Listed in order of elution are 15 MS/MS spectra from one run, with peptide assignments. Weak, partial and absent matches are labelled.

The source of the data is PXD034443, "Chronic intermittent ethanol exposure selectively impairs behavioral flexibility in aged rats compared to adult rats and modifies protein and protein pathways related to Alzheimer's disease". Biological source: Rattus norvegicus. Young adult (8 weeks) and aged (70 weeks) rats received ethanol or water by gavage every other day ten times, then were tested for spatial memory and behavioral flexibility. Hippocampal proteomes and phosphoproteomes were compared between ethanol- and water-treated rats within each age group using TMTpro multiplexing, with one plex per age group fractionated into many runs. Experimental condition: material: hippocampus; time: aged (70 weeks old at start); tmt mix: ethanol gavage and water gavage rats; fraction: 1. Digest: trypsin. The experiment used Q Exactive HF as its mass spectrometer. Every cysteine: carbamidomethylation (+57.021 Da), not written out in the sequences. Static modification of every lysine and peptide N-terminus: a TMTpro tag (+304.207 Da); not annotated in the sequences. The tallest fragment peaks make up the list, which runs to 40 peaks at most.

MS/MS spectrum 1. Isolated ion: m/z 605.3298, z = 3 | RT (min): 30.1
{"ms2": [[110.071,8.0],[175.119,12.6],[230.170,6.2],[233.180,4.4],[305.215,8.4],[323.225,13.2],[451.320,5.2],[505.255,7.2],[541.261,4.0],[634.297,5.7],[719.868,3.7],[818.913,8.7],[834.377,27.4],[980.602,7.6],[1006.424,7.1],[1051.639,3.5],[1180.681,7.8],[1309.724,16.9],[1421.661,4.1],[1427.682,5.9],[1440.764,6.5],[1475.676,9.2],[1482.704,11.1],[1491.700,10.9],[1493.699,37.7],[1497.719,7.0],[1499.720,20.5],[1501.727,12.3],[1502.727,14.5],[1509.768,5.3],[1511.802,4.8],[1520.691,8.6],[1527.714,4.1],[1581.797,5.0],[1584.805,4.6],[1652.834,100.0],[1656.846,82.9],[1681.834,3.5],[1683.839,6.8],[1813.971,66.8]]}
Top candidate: AKGDAEEMAQR
Confidence: 99%
Labelled peaks:
175.119,y1+
505.255,y4+
634.297,y5+
834.377,y7+
1006.424,y9+
719.868,y10++
980.602,b4+
1051.639,b5+
1180.681,b6+
1309.724,b7+
1440.764,b8+
1511.802,b9+
1813.971,prec+
305.215,whole tag

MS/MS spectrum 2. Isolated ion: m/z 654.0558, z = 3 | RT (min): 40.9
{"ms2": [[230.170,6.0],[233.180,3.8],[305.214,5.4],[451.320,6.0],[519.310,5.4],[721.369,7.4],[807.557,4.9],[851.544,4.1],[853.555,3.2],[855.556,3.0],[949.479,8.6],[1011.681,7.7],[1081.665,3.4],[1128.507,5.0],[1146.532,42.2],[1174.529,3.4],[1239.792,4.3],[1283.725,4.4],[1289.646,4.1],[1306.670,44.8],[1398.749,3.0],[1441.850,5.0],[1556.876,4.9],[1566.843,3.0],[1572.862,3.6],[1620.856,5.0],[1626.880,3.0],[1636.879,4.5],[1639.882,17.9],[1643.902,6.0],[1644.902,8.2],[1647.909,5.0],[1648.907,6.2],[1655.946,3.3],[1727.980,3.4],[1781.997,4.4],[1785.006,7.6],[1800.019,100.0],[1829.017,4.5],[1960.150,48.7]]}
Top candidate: VDSDIDKQK
Confidence: 90%
Labelled peaks:
451.320,y1+
1011.681,y3+
1239.792,y5+
1441.850,y7+
1556.876,y8+
519.310,b2+
721.369,b4+
949.479,b6+
1960.150,prec+
305.214,whole tag

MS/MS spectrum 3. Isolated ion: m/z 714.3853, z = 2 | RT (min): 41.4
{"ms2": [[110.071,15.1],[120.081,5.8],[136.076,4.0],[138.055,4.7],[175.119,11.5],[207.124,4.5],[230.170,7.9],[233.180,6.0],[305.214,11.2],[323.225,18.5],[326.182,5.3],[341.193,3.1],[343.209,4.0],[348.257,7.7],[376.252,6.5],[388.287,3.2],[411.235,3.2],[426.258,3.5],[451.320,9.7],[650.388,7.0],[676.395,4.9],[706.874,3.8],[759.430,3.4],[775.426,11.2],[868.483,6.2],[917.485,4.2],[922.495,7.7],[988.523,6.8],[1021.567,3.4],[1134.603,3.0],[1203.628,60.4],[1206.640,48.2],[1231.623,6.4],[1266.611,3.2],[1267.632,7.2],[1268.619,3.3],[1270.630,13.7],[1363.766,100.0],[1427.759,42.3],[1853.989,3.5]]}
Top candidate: AASAAM(+15.99)YVPAR
Confidence: 90%
Labelled peaks:
175.119,y1+
343.209,y3+
376.252,b1+
676.395,b5+
326.182,y3-NH3+
917.485,y9-CH4SO+
988.523,y10-CH4SO+
759.430,b6-CH4SO+
922.495,b7-CH4SO+
1021.567,b8-CH4SO+
348.257,a1+
1427.759,prec+
136.076,Imm-Y
305.214,whole tag

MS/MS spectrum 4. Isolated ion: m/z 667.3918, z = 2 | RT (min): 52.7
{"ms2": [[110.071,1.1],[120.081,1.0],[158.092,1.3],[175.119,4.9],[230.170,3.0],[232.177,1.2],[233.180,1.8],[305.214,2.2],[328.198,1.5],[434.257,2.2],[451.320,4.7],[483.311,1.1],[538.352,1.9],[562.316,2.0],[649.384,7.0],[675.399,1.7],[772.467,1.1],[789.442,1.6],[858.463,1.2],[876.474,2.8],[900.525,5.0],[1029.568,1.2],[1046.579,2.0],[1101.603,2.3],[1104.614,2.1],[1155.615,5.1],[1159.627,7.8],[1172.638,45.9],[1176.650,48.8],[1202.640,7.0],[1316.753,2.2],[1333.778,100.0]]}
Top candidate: EQLNSIGLR
Confidence: 90%
Labelled peaks:
175.119,y1+
772.467,y7+
900.525,y8+
434.257,b1+
562.316,b2+
675.399,b3+
789.442,b4+
876.474,b5+
1046.579,b7+
158.092,y1-NH3+
328.198,y3-NH3+
858.463,b5-H2O+
1333.778,prec+
305.214,whole tag

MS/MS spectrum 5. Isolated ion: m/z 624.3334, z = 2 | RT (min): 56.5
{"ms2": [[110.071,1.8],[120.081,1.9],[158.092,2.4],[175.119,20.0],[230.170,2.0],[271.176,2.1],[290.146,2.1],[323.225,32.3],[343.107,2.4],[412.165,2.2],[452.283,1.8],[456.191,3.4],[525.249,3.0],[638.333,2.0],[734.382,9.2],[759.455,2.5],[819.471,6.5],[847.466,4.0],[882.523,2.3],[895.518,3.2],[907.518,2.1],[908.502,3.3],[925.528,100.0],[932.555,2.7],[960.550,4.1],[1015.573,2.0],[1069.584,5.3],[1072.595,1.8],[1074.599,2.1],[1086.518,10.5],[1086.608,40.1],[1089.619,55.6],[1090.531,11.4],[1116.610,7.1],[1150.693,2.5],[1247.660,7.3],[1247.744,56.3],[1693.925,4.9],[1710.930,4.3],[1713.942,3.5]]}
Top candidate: ITFYEDR
Confidence: 80%
Lower-ranked matches: LTFDEYR [10%]
Labelled peaks, assuming the first:
175.119,y1+
290.146,y2+
158.092,y1-NH3+
1247.660,prec+
120.081,Imm-F

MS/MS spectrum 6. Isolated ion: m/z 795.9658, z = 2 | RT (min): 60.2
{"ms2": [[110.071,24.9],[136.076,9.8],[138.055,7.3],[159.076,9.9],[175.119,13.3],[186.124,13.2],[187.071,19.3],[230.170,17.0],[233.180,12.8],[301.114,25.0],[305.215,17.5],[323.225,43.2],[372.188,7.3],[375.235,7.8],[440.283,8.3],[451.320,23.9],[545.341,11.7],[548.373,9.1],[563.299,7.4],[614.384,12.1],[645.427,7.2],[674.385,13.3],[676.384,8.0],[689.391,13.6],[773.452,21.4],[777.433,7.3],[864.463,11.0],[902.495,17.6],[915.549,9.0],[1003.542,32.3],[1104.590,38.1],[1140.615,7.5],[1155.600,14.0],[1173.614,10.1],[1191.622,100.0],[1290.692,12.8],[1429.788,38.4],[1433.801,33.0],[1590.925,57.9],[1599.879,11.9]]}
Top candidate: EEITSIYK
Confidence: 90%
Labelled peaks:
451.320,y1+
614.384,y2+
915.549,y5+
563.299,b2+
676.384,b3+
777.433,b4+
864.463,b5+
1140.615,b7+
1590.925,prec+
136.076,Imm-Y
305.215,whole tag

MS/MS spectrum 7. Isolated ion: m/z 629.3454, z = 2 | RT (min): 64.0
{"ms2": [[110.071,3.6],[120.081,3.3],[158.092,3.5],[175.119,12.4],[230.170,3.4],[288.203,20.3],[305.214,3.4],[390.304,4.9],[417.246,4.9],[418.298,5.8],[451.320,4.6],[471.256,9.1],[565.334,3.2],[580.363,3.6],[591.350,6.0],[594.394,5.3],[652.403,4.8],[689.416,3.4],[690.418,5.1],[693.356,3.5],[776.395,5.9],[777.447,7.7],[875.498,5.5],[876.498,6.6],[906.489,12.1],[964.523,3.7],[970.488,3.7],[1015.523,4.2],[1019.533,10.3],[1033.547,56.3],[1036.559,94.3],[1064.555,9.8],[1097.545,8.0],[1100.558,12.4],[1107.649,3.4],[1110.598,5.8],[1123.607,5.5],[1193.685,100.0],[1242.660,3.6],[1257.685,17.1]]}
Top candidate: LM(+15.99)FEELR
Confidence: 90%
Labelled peaks:
175.119,y1+
288.203,y2+
417.246,y3+
693.356,y5+
418.298,b1+
565.334,b2+
970.488,b5+
158.092,y1-NH3+
776.395,y6-CH4SO+
777.447,b4-CH4SO+
906.489,b5-CH4SO+
390.304,a1+
1257.685,prec+
120.081,Imm-F
305.214,whole tag

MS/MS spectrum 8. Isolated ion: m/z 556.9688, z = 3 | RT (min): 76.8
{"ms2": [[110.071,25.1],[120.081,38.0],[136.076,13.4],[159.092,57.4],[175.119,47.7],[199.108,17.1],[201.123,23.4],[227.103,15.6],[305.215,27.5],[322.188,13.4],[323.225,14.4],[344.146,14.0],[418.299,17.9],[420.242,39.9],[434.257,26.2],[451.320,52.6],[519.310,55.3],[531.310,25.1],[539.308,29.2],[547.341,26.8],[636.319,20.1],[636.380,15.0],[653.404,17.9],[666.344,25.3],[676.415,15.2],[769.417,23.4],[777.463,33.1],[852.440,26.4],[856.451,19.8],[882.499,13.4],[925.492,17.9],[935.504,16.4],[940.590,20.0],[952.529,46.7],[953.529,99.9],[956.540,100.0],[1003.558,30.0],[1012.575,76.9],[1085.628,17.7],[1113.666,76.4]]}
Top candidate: DVM(+15.99)PETIFQIR
Confidence: 99%
Labelled peaks:
175.119,y1+
676.415,y5+
777.463,y6+
1003.558,y8+
420.242,b1+
519.310,b2+
666.344,b3+
120.081,Imm-F
305.215,whole tag

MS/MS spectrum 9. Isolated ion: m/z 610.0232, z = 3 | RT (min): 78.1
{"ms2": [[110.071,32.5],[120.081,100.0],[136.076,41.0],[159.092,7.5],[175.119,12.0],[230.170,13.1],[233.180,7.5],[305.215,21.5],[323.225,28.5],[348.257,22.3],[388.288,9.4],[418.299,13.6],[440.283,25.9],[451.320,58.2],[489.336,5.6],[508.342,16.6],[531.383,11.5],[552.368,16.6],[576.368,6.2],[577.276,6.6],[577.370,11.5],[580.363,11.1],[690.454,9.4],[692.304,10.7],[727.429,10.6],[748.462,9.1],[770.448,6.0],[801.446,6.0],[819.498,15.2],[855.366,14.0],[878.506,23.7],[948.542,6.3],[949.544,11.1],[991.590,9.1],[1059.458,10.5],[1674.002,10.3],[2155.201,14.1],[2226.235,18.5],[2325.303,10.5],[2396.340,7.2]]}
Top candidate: LASIEELSETK
Confidence: 90%
Labelled peaks:
451.320,y1+
552.368,y2+
418.299,b1+
489.336,b2+
576.368,b3+
305.215,whole tag

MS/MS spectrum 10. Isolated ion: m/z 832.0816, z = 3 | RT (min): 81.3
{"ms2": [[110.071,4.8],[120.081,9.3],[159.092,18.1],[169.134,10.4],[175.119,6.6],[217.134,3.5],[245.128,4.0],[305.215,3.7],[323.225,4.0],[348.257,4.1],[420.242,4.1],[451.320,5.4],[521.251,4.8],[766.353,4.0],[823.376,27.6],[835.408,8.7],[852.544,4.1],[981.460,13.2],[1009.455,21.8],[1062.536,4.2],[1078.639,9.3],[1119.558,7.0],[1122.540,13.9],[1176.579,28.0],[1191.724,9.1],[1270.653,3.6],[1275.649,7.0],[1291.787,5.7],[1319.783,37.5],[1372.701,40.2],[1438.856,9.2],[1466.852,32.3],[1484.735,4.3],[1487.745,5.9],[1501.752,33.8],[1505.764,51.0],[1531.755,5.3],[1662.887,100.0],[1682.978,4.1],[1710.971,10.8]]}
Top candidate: DDSSGGWLPVGGGGLSQVSVCR
Confidence: 99%
Labelled peaks:
175.119,y1+
521.251,y4+
835.408,y7+
1062.536,y10+
1119.558,y11+
1176.579,y12+
1275.649,y13+
1372.701,y14+
420.242,b1+
766.353,b5+
823.376,b6+
1009.455,b7+
1122.540,b8+
981.460,a7+
159.092,Imm-W
305.215,whole tag

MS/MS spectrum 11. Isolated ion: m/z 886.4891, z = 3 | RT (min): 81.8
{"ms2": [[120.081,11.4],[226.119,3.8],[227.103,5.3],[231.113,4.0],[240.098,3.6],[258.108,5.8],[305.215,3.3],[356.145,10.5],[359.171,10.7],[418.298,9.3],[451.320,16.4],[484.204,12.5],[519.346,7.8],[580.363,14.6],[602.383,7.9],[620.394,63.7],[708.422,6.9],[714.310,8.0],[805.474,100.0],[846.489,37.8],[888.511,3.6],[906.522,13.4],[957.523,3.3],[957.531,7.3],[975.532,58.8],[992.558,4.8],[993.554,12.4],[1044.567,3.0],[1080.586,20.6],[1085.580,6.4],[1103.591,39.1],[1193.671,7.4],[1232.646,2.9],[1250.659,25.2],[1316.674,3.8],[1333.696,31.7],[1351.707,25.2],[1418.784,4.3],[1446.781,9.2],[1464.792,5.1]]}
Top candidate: ITTPEEQFTLISSTPQEK
Confidence: 99%
Labelled peaks:
451.320,y1+
580.363,y2+
708.422,y3+
805.474,y4+
906.522,y5+
993.554,y6+
1080.586,y7+
1193.671,y8+
418.298,b1+
519.346,b2+
620.394,b3+
846.489,b5+
975.532,b6+
1103.591,b7+
1250.659,b8+
1351.707,b9+
1464.792,b10+
888.511,y5-H2O+
602.383,b3-H2O+
957.523,b6-H2O+
1085.580,b7-H2O+
1232.646,b8-H2O+
1333.696,b9-H2O+
1446.781,b10-H2O+
226.119,PQ internal
227.103,PE internal
240.098,EQ-H2O internal
258.108,EQ internal
356.145,PEE internal
484.204,PEEQ internal
120.081,Imm-F
305.215,whole tag

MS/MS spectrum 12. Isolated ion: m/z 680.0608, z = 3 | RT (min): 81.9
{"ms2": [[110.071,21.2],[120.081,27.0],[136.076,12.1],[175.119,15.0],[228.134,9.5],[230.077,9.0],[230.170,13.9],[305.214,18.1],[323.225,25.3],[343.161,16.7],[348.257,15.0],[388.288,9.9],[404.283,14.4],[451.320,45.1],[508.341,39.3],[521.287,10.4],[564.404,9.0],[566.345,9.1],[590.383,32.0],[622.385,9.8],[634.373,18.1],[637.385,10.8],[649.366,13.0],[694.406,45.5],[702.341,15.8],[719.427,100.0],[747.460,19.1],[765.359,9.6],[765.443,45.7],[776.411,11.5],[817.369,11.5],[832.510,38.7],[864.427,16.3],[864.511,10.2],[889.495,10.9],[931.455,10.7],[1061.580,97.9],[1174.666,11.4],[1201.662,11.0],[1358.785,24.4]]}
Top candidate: VSVELNDLVAGEGK
Confidence: 99%
Labelled peaks:
451.320,y1+
508.341,y2+
637.385,y3+
694.406,y4+
765.443,y5+
864.511,y6+
404.283,b1+
590.383,b3+
719.427,b4+
832.510,b5+
1061.580,b7+
1174.666,b8+
228.134,LN internal
230.077,ND internal
343.161,LND internal
305.214,whole tag

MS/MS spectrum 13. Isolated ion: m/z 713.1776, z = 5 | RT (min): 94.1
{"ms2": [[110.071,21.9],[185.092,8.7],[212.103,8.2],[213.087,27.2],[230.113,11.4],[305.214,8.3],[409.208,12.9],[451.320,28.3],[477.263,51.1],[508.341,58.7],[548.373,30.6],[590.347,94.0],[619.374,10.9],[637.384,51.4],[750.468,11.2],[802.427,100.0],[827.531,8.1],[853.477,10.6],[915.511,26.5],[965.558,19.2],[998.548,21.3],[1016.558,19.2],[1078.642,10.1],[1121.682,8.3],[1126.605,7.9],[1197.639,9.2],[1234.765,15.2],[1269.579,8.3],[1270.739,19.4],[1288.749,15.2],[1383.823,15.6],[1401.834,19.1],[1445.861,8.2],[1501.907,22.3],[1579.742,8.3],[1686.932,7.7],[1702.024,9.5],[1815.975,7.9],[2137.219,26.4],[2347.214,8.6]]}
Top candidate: GDIPDLTQAPSSLM(+15.99)ETLEQHLNTLEGK
Confidence: 99%
Labelled peaks:
451.320,y1+
508.341,y2+
637.384,y3+
750.468,y4+
965.558,y6+
1078.642,y7+
1686.932,y12+
1815.975,y13+
2347.214,y18+
477.263,b2+
590.347,b3+
802.427,b5+
915.511,b6+
1016.558,b7+
619.374,y3-H2O+
998.548,b7-H2O+
1126.605,b8-H2O+
1197.639,b9-H2O+
185.092,PS internal
212.103,TQ-H2O internal
213.087,PD internal
230.113,TQ internal
110.071,Imm-H
305.214,whole tag

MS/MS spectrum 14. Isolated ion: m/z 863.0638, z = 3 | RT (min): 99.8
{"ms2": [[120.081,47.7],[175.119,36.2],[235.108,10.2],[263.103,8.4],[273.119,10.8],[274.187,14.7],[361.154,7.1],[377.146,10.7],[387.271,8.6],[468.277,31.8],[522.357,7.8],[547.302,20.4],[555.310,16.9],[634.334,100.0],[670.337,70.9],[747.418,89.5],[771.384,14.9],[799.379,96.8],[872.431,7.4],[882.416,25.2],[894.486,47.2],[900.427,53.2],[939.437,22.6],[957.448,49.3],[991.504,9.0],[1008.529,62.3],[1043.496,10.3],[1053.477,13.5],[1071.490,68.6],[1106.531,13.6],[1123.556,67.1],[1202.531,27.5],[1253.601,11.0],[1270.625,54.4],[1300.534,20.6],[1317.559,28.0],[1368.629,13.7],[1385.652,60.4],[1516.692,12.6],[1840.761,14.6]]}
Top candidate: YSDETGNMDFDNFISCLVR
Confidence: 99%
Labelled peaks:
175.119,y1+
274.187,y2+
387.271,y3+
547.302,y4+
634.334,y5+
747.418,y6+
894.486,y7+
1008.529,y8+
1123.556,y9+
1270.625,y10+
1385.652,y11+
1516.692,y12+
468.277,b1+
555.310,b2+
670.337,b3+
799.379,b4+
900.427,b5+
957.448,b6+
1071.490,b7+
1202.531,b8+
1317.559,b9+
1840.761,b13+
991.504,y8-NH3+
1106.531,y9-NH3+
1253.601,y10-NH3+
1368.629,y11-NH3+
882.416,b5-H2O+
939.437,b6-H2O+
1053.477,b7-H2O+
1300.534,b9-NH3+
771.384,a4+
872.431,a5+
1043.496,a7+
235.108,DF-CO internal
263.103,DF internal
273.119,TGN internal
361.154,ISC internal
377.146,FDN internal
120.081,Imm-F

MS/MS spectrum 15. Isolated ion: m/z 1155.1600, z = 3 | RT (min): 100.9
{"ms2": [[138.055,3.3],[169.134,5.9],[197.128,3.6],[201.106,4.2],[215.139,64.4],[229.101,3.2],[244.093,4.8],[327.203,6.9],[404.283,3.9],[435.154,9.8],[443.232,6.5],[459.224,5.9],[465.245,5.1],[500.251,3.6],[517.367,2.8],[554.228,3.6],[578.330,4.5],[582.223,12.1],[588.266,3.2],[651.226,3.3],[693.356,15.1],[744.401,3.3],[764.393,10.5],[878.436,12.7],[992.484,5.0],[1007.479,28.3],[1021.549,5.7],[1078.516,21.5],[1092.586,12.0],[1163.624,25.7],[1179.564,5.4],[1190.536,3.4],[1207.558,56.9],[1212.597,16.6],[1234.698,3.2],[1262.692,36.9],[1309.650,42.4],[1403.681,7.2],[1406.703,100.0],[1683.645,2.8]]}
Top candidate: CLDANEAEPVFDECEGVDEYNEMPMPV
Confidence: 90%
Labelled peaks:
215.139,y2+
443.232,y4+
465.245,b1+
578.330,b2+
693.356,b3+
764.393,b4+
878.436,b5+
1007.479,b6+
1078.516,b7+
1207.558,b8+
1403.681,b10+
197.128,y2-H2O+
1190.536,b8-NH3+
1179.564,a8+
201.106,MP-CO internal
229.101,MP internal
244.093,NE internal
459.224,PVFD internal
588.266,PVFDE internal